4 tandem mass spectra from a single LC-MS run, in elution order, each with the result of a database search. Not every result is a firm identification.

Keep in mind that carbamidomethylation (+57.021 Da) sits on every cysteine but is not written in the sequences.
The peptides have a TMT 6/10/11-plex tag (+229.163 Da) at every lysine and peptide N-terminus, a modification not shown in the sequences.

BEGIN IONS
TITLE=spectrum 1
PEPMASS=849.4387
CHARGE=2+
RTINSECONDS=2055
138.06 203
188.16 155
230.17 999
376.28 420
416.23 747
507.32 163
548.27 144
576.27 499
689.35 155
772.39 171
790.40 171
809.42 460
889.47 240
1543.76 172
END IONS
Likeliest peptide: ADCITVCAAMK
ID confidence: 99%
Backbone bonds with an ion: 7 of 10
Specificity: one end was not made by the enzyme
Fragment annotation: 230.17 cleaved tag, 376.28 y(1), 416.23 b(2), 507.32 y(2), 548.27 a(3), 576.27 b(3), 689.35 b(4), 772.39 b(5)-H2O, 790.40 b(5), 809.42 y(5), 889.47 b(6)

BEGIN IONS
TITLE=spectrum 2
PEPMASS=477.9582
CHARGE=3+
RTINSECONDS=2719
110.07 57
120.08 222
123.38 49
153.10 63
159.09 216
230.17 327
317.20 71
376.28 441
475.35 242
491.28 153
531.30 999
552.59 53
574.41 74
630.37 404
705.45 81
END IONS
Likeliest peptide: SVDVPMVVK
ID confidence: 99%
Backbone bonds with an ion: 7 of 8
Specificity: one end was not made by the enzyme
Fragment annotation: 230.17 cleaved tag, 317.20 b(1), 376.28 y(1), 475.35 y(2), 531.30 b(3), 574.41 y(3), 630.37 b(4), 705.45 y(4)

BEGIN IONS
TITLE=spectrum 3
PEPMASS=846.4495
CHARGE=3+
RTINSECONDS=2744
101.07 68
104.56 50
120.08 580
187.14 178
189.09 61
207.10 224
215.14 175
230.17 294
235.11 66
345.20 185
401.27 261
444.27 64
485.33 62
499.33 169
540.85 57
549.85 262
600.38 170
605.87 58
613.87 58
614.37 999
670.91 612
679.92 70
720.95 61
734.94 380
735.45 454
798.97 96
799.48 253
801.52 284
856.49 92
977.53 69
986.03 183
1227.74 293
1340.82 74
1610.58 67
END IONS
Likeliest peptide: DVKPVTEIQQNGSDFTITS
ID confidence: 99%
Backbone bonds with an ion: 10 of 18
Specificity: one end was not made by the enzyme
Fragment annotation: 101.07 immonium Q, 120.08 immonium F, 187.14 internal TI-CO, 189.09 y(2)-H2O, 207.10 y(2), 215.14 internal TI, 230.17 cleaved tag, 345.20 b(1), 401.27 b(3)²⁺, 444.27 b(2), 499.33 b(5)²⁺, 540.85 b(6)-H2O²⁺, 549.85 b(6)²⁺, 614.37 b(7)²⁺, 670.91 b(8)²⁺, 734.94 b(9)²⁺, 735.45 b(9)²⁺ 13C, 798.97 b(10)²⁺, 801.52 b(3), 1227.74 b(7), 1340.82 b(8)

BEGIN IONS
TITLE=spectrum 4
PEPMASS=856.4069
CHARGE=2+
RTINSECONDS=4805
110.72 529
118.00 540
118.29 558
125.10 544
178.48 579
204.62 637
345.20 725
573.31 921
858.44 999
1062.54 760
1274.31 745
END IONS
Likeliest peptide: DLDIDGFGACEGTL
ID confidence: 60%
Fragment annotation: 345.20 b(1), 573.31 b(3), 858.44 b(6), 1062.54 b(8)

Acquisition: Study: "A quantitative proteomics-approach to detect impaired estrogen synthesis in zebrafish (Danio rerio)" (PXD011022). Taxonomy: Danio rerio. Sample details: material: liver; time: 21 days exposure. Proteins were subjected to digestion with trypsin. Instrument used: Q Exactive.